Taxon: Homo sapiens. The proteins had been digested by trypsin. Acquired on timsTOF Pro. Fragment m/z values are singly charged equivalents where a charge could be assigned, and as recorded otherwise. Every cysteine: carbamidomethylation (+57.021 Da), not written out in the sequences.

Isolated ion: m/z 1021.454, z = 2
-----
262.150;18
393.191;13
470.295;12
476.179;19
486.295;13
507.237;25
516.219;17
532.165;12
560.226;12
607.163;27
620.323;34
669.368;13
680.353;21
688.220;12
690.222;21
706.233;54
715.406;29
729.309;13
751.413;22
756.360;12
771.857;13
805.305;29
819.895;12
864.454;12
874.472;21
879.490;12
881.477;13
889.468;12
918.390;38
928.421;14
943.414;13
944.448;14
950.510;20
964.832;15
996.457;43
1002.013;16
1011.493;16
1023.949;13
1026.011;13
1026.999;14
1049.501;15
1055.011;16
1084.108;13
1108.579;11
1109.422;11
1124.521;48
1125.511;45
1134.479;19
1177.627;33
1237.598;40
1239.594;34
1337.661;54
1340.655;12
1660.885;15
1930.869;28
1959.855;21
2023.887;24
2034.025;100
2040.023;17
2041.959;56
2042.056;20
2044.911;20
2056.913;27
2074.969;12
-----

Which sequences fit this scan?
VDDCSEVLQDNFLNMSR
Assignment confidence: very strong, 99%

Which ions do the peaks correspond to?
{"706.233": "b6", "1124.521": "y9", "996.457": "y8", "1237.598": "y10", "918.390": "b8", "620.323": "y5", "805.305": "b7", "507.237": "y4", "476.179": "int(CSEV)", "262.150": "y2", "393.191": "y3", "688.220": "b6-H2O"}